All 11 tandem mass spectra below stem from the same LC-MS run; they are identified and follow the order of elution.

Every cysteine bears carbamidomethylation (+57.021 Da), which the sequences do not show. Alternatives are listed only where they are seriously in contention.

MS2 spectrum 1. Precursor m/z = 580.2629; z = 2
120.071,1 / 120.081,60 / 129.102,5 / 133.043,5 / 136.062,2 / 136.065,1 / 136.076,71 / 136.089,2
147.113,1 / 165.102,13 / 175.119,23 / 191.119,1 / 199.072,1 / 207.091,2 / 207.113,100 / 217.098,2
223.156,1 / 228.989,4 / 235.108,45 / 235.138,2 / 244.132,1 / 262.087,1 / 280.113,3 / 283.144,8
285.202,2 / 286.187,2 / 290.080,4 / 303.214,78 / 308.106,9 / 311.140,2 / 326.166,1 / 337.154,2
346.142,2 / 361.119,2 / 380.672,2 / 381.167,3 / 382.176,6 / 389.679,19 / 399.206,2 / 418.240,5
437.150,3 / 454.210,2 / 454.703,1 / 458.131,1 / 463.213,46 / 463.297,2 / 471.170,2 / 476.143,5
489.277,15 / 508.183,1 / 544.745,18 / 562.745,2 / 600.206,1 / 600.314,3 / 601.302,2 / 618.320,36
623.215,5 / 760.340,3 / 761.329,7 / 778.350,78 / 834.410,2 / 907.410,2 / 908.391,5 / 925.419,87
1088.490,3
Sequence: AYFCEADKR (confidence 99%)
Annotated peaks:
  120.081 Imm-F
  133.043 Imm-C(cam)
  136.076 Imm-Y
  175.119 y1
  207.113 a2
  217.098 b2-H2O
  235.108 b2
  262.087 int. CE-CO
  280.113 int. FC-CO
  283.144 int. YF-CO
  285.202 y2-H2O
  286.187 y2-NH3
  290.080 int. CE
  303.214 y2
  308.106 int. FC
  311.140 int. YF
  361.119 int. CEA
  380.672 y6-H2O²⁺
  381.167 y6-NH3²⁺
  382.176 b3
  389.679 y6²⁺
  418.240 y3
  437.150 int. FCE
  454.210 y7-H2O²⁺
  454.703 y7-NH3²⁺
  463.213 y7²⁺
  471.170 int. YFC
  476.143 int. CEAD
  489.277 y4
  508.183 int. FCEA
  544.745 y8²⁺
  600.314 y5-H2O
  618.320 y5
  760.340 y6-H2O
  761.329 y6-NH3
  778.350 y6
  907.410 y7-H2O
  908.391 y7-NH3
  925.419 y7
  1088.490 y8

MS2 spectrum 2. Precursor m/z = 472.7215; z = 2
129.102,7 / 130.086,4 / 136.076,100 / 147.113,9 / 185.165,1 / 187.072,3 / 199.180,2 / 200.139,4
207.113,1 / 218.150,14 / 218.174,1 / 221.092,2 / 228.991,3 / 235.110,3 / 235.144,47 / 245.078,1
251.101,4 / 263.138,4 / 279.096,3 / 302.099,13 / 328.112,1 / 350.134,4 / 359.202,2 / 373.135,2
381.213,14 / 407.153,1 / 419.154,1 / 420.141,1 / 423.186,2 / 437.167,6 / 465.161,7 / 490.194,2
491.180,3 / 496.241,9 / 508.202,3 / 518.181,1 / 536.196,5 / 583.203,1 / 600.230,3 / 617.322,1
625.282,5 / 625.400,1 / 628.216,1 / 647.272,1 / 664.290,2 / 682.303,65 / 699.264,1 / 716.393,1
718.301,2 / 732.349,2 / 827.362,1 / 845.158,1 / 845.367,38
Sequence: VYGEDYAK (confidence 99%)
Annotated peaks:
  129.102 y1-H2O
  130.086 y1-NH3
  136.076 Imm-Y
  147.113 y1
  187.072 int. GE
  200.139 y2-H2O
  218.150 y2
  221.092 int. YG
  235.144 a2
  245.078 int. ED
  251.101 int. DY-CO
  263.138 b2
  279.096 int. DY
  302.099 int. GED
  350.134 int. YGE
  381.213 y3
  423.186 y7²⁺
  465.161 int. YGED
  496.241 y4
  625.282 y5
  664.290 y6-H2O
  682.303 y6
  827.362 y7-H2O
  845.367 y7

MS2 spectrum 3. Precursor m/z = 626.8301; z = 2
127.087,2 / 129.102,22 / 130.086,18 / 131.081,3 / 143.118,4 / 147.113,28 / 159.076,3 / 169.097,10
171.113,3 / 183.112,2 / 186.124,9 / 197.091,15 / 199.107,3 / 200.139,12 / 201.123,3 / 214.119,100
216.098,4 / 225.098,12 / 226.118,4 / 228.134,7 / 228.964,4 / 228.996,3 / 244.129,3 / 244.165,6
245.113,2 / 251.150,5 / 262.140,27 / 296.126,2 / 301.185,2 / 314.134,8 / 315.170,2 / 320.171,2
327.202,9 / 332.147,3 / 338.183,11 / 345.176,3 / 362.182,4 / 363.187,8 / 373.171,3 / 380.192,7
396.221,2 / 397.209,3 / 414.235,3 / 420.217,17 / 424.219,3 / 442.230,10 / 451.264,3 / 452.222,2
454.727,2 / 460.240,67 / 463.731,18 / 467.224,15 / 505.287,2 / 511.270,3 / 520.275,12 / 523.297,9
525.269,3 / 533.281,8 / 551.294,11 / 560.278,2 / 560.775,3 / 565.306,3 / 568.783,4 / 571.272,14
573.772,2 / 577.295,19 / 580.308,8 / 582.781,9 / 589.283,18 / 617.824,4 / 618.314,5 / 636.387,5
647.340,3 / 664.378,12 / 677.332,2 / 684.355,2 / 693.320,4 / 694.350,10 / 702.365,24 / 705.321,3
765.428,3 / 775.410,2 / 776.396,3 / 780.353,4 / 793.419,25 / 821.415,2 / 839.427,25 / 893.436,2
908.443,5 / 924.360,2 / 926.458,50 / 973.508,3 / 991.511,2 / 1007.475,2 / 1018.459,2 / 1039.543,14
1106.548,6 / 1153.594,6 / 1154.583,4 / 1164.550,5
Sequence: VNISHLEPTDK (confidence 99%)
Annotated peaks:
  129.102 y1-H2O
  130.086 y1-NH3
  147.113 y1
  171.113 int. PT-CO
  183.112 int. IS-H2O
  186.124 a2
  197.091 b2-NH3
  199.107 int. PT
  200.139 int. NI-CO
  201.123 int. IS
  214.119 b2
  225.098 int. SH
  228.134 int. NI
  244.129 y2-H2O
  245.113 y2-NH3
  251.150 int. HL
  262.140 y2
  296.126 int. PTD-H2O
  314.134 int. PTD
  320.171 int. ISH-H2O
  327.202 b3
  338.183 int. ISH
  345.176 y3-H2O
  362.182 int. HLE-H2O
  363.187 y3
  380.192 int. HLE
  396.221 b4-H2O
  414.235 b4
  420.217 y7²⁺
  442.230 y4-H2O
  451.264 int. ISHL
  452.222 int. NISH
  454.727 y8-H2O²⁺
  460.240 y4
  463.731 y8²⁺
  467.224 int. SHLE
  511.270 y9-H2O²⁺
  520.275 y9²⁺
  523.297 a5
  533.281 b5-H2O
  551.294 b5
  568.783 y10-NH3²⁺
  571.272 y5-H2O
  577.295 y10²⁺
  589.283 y5
  617.824 prec-H2O²⁺
  618.314 prec-NH3²⁺
  636.387 a6
  664.378 b6
  684.355 y6-H2O
  702.365 y6
  765.428 a7
  775.410 b7-H2O
  776.396 b7-NH3
  793.419 b7
  821.415 y7-H2O
  839.427 y7
  908.443 y8-H2O
  926.458 y8
  973.508 b9-H2O
  991.511 b9
  1039.543 y9
  1106.548 b10
  1153.594 y10

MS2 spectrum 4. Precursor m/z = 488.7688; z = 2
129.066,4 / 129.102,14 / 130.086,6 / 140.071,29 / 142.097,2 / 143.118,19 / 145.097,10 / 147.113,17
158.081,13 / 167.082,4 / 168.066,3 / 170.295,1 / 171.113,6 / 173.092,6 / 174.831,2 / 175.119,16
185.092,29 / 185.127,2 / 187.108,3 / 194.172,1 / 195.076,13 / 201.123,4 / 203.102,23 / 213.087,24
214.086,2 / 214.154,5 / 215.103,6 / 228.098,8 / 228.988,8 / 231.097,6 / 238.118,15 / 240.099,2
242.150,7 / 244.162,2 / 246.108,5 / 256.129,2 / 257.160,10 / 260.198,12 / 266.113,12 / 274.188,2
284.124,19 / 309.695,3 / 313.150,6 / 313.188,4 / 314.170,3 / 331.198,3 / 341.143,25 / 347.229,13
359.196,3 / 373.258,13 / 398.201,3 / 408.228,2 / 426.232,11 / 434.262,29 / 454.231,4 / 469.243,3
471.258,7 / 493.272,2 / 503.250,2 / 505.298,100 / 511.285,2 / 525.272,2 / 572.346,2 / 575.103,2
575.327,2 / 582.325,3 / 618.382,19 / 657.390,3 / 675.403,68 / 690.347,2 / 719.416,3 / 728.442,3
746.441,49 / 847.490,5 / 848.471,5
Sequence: ETAGIASSLK (confidence 99%)
Annotated peaks:
  129.066 int. AG
  129.102 y1-H2O
  130.086 y1-NH3
  143.118 int. GI-CO
  145.097 int. TA-CO
  147.113 y1
  171.113 int. GI
  173.092 int. TA
  185.127 int. IA
  201.123 int. SL
  203.102 a2
  213.087 b2-H2O
  228.098 int. ASS-H2O
  231.097 b2
  242.150 int. AGI
  246.108 int. ASS
  260.198 y2
  284.124 b3-H2O
  309.695 y6²⁺
  313.188 int. AGIA
  341.143 b4-H2O
  347.229 y3
  434.262 y4
  454.231 b5-H2O
  505.298 y5
  525.272 b6-H2O
  618.382 y6
  657.390 y7-H2O
  675.403 y7
  746.441 y8
  847.490 y9

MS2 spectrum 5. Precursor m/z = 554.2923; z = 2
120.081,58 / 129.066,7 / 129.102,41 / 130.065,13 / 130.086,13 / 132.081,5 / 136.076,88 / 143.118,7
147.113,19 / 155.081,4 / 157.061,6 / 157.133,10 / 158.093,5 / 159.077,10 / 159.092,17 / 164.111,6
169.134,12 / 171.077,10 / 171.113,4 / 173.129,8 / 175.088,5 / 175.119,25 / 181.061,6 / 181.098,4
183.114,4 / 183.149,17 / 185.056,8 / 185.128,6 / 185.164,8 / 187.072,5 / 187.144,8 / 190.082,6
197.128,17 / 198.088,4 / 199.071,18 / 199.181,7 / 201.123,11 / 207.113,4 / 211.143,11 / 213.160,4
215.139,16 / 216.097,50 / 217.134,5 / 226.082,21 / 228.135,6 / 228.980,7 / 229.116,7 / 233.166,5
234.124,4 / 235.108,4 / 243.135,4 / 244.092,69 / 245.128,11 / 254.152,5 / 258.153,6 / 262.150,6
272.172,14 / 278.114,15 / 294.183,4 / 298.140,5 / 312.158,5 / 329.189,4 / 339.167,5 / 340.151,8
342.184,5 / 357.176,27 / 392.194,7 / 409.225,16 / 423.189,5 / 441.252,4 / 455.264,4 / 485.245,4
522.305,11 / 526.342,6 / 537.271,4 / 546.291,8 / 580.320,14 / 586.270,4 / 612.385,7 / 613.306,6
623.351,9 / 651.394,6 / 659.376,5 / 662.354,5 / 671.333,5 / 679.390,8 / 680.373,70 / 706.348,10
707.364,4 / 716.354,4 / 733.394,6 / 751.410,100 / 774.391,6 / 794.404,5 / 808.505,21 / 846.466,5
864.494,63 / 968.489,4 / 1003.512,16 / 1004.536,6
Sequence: NELAGTLFSR (confidence 99%)
Annotated peaks:
  120.081 Imm-F
  129.066 int. AG
  157.133 int. LA-CO
  158.093 y1-NH3
  159.077 int. GT
  175.119 y1
  185.128 int. LA
  187.144 int. TL-CO
  197.128 int. TL-H2O
  207.113 int. FS-CO
  215.139 int. TL
  216.097 a2
  226.082 b2-H2O
  235.108 int. FS
  243.135 int. EL
  244.092 b2
  245.128 y2-NH3
  262.150 y2
  339.167 b3-H2O
  340.151 b3-NH3
  357.176 b3
  392.194 y3-NH3
  409.225 y3
  522.305 y4
  623.351 y5
  662.354 y6-H2O
  680.373 y6
  733.394 y7-H2O
  751.410 y7
  864.494 y8

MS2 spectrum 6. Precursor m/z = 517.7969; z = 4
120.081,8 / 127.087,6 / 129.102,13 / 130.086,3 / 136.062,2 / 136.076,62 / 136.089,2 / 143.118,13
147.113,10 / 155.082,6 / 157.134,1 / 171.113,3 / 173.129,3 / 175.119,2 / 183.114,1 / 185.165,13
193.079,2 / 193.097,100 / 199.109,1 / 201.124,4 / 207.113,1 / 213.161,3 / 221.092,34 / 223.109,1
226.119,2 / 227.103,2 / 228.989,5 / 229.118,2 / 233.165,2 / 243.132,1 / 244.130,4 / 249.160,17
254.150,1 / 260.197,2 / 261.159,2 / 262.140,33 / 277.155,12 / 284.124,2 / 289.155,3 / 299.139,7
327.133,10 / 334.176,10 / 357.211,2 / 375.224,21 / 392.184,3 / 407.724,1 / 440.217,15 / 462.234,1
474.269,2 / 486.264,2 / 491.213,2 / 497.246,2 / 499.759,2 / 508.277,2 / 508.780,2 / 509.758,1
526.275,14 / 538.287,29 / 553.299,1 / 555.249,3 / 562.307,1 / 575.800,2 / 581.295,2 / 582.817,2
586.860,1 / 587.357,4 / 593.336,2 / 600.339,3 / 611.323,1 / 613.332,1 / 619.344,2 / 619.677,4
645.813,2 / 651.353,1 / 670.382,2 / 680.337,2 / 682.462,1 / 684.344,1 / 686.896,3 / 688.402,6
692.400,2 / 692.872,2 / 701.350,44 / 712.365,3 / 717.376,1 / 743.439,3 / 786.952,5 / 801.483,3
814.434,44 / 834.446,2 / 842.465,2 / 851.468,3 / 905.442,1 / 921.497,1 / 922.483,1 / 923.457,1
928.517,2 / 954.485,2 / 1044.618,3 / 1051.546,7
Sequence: LVGPESLAEKDKLTLEVAR (confidence 90%)
Annotated peaks:
  175.119 y1
  185.165 a2
  213.161 b2
  474.269 y4
  586.860 y10²⁺
  587.357 y5
  600.339 y16³⁺
  619.344 y17³⁺
  619.677 y17³⁺ iso1
  686.896 y12²⁺
  688.402 y6
  743.439 y13²⁺
  786.952 y14²⁺
  801.483 y7
  842.465 y15-H2O²⁺
  851.468 y15²⁺
  928.517 y17²⁺
  1044.618 y9

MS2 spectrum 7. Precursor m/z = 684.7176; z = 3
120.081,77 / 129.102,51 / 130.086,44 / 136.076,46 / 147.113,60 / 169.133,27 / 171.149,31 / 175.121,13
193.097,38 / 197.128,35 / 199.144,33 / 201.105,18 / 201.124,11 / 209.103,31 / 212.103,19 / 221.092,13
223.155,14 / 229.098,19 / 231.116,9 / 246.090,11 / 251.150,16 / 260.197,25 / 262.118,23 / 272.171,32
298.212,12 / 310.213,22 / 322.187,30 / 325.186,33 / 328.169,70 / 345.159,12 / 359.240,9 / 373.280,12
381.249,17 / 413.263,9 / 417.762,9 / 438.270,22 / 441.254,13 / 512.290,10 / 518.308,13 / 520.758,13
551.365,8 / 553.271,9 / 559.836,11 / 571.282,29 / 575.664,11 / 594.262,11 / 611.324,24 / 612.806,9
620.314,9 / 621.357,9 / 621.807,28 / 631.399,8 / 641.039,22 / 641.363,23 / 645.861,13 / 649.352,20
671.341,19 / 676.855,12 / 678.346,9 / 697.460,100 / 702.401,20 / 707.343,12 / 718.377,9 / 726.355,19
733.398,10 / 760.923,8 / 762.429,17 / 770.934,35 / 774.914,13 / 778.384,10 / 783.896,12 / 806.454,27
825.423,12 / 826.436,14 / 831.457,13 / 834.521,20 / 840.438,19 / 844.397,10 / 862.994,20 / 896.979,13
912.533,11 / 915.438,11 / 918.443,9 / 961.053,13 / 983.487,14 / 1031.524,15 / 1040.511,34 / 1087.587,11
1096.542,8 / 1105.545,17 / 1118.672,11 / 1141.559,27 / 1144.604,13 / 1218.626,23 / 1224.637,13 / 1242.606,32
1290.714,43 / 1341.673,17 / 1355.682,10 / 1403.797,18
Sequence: MPVIAHIGDGNLHPNILLK (confidence 99%)
Annotated peaks:
  129.102 y1-H2O
  130.086 y1-NH3
  147.113 y1
  201.105 a2
  229.098 b2
  260.197 y2
  310.213 int. PVI
  322.187 int. IAH
  325.186 int. PNI
  328.169 b3
  373.280 y3
  381.249 int. PVIA
  417.762 y7²⁺
  438.270 int. PNIL
  441.254 b4
  512.290 b5
  518.308 int. PVIAH
  553.271 b11²⁺
  559.836 y10²⁺
  575.664 y16³⁺
  621.357 a6
  641.039 y18³⁺
  645.861 y12²⁺
  649.352 b6
  678.346 b13²⁺
  697.460 y6
  702.401 y13²⁺
  762.429 b7
  770.934 y14²⁺
  783.896 b15²⁺
  806.454 y15²⁺
  834.521 y7
  840.438 b16²⁺
  862.994 y16²⁺
  896.979 b17²⁺
  912.533 y17²⁺
  961.053 y18²⁺
  1105.545 b11
  1118.672 y10
  1218.626 b12
  1290.714 y12
  1355.682 b13
  1403.797 y13

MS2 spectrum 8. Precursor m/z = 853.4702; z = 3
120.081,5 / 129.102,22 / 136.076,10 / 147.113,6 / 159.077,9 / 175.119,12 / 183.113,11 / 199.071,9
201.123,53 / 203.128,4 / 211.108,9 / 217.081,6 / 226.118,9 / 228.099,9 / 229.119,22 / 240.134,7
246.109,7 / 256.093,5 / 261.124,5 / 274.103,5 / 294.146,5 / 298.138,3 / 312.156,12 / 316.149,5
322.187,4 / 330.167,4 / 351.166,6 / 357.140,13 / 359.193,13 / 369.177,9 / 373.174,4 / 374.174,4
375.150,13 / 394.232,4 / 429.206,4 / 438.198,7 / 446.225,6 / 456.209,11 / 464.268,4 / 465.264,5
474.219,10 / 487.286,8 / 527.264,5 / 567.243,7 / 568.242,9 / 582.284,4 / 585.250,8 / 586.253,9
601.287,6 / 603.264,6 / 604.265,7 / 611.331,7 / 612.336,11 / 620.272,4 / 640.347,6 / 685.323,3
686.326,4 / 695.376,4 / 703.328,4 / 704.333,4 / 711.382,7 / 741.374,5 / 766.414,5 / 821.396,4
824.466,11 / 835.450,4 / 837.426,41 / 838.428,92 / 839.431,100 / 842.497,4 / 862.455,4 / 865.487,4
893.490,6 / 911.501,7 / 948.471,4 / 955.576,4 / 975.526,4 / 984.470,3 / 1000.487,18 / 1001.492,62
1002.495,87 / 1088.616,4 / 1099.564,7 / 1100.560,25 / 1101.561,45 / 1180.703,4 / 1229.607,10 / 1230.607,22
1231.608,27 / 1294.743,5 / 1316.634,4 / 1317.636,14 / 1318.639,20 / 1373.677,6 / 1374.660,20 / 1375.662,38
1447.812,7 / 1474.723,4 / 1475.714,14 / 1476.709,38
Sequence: EFLHLAISPQQGGPQLELVKPEK (confidence 90%)
Annotated peaks:
  120.081 Imm-F
  129.102 y1-H2O
  147.113 y1
  527.264 b4
  640.347 b5
  711.382 b6
  824.466 b7
  842.497 y7
  893.490 b8-H2O
  911.501 b8
  955.576 y8
  1180.703 y10
  1294.743 y12

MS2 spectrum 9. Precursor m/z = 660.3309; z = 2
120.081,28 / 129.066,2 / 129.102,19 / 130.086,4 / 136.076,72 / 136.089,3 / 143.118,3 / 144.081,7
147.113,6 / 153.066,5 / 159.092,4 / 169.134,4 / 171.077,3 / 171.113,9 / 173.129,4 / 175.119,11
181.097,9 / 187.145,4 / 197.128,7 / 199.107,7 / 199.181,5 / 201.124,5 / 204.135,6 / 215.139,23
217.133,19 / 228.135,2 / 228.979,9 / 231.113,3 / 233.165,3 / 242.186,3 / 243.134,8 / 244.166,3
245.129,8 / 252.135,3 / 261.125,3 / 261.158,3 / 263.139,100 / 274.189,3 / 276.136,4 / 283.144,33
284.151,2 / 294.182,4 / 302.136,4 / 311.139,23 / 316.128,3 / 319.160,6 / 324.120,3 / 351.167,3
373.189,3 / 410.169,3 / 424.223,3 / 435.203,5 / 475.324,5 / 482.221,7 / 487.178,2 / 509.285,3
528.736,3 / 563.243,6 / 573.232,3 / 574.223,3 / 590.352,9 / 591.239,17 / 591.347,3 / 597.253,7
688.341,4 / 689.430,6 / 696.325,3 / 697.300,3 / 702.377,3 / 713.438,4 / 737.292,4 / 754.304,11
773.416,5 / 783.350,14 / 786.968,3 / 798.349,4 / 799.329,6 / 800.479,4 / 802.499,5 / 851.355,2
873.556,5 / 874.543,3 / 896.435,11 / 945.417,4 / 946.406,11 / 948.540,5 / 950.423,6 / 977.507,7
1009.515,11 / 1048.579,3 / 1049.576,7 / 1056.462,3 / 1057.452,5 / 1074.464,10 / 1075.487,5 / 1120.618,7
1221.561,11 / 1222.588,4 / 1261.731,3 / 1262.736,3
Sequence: YFLLSVDYDGK (confidence 99%)
Annotated peaks:
  120.081 Imm-F
  129.102 y1-H2O
  130.086 y1-NH3
  136.076 Imm-Y
  147.113 y1
  204.135 y2
  283.144 a2
  302.136 y3-NH3
  311.139 b2
  319.160 y3
  424.223 b3
  482.221 y4
  597.253 y5
  696.325 y6
  783.350 y7
  896.435 y8
  1009.515 y9

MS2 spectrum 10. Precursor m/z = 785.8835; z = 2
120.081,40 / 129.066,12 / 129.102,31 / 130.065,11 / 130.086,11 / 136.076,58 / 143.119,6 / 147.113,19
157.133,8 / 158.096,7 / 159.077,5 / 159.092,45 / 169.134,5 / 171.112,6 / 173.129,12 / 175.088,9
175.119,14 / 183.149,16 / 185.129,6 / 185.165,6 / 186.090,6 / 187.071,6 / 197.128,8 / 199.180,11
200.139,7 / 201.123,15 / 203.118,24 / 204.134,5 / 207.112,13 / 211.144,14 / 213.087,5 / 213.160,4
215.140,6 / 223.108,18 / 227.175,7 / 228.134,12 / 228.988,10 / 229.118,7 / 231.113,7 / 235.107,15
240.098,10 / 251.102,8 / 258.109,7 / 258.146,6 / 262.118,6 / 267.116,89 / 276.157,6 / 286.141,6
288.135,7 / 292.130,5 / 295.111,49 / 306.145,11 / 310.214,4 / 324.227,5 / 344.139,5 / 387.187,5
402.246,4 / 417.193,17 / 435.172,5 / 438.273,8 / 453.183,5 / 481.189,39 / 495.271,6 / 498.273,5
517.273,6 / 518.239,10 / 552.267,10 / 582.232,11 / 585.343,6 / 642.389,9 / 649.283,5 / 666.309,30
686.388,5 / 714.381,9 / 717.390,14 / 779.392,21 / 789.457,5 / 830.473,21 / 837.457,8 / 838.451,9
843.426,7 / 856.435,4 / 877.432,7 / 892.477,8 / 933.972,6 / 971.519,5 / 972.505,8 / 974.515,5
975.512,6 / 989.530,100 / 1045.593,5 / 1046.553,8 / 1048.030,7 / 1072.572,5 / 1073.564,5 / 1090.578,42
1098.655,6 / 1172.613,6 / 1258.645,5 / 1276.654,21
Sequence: M[Oxidation]FWTPLINFEEK (confidence 99%)
Annotated peaks:
  120.081 Imm-F
  129.102 y1-H2O
  130.086 y1-NH3
  147.113 y1
  159.092 Imm-W
  183.149 int. PL-CO
  199.180 int. LI-CO
  200.139 int. IN-CO
  211.144 int. PL
  227.175 int. LI
  228.134 int. IN
  231.113 b2-CH4SO
  258.146 y2-H2O
  262.118 int. NF
  267.116 a2
  276.157 y2
  288.135 int. WT
  295.111 b2
  324.227 int. PLI
  387.187 y3-H2O
  417.193 b3-CH4SO
  438.273 int. PLIN
  481.189 b3
  495.271 y8²⁺
  498.273 int. WTPL
  518.239 b4-CH4SO
  552.267 y4
  582.232 b4
  585.343 int. PLINF
  649.283 y5-NH3
  666.309 y5
  714.381 int. PLINFE
  779.392 y6
  892.477 y7
  971.519 y8-H2O
  972.505 y8-NH3
  989.530 y8
  1072.572 y9-H2O
  1090.578 y9
  1258.645 y10-H2O
  1276.654 y10

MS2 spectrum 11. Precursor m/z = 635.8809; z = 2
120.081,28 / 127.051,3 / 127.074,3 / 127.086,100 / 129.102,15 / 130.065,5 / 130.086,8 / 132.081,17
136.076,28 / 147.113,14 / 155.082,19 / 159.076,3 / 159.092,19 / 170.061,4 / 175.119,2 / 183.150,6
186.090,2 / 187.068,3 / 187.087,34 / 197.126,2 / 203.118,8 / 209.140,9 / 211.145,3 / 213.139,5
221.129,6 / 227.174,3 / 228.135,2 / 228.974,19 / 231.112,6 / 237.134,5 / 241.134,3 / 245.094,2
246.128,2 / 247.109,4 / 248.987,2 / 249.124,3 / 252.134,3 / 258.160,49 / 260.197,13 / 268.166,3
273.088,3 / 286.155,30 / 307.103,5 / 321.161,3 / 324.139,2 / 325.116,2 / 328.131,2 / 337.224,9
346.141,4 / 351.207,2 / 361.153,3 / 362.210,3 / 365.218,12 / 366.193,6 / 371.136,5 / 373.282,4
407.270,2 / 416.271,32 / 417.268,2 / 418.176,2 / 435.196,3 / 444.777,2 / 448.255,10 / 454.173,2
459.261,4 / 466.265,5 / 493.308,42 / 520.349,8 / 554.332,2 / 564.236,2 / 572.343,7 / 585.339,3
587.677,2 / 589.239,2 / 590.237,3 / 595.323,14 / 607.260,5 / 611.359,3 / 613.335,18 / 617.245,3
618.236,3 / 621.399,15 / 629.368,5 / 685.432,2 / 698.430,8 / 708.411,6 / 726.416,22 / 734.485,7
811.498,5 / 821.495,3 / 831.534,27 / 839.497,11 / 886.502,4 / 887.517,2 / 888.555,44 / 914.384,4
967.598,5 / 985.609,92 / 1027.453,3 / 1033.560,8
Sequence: VWPGPLTFILK (confidence 99%)
Annotated peaks:
  120.081 Imm-F
  127.086 int. PG-CO
  129.102 y1-H2O
  130.086 y1-NH3
  147.113 y1
  155.082 int. PG
  159.092 Imm-W
  183.150 int. PL-CO
  211.145 int. PL
  221.129 int. TF-CO
  227.174 int. IL
  231.112 int. TF-H2O
  249.124 int. TF
  252.134 int. PGP
  258.160 a2
  260.197 y2
  268.166 int. GPL
  286.155 b2
  362.210 int. LTF
  365.218 int. PGPL
  373.282 y3
  407.270 y7-H2O²⁺
  416.271 y7²⁺
  459.261 int. PLTF
  466.265 int. PGPLT
  493.308 y9²⁺
  520.349 y4
  572.343 int. PLTFI
  613.335 int. PGPLTF
  621.399 y5
  685.432 int. PLTFIL
  734.485 y6
  831.534 y7
  888.555 y8
  967.598 y9-H2O
  985.609 y9

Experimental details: Conditions of this sample: organism: Metallosphaera javensis and Candidatus Micrarchaeota ARM-1; material: whole cells; treatment: co-culture with symbiont ARM-1. Protein digestion was performed with trypsin. Fragmentation by HCD; spectra measured on Orbitrap Exploris 480.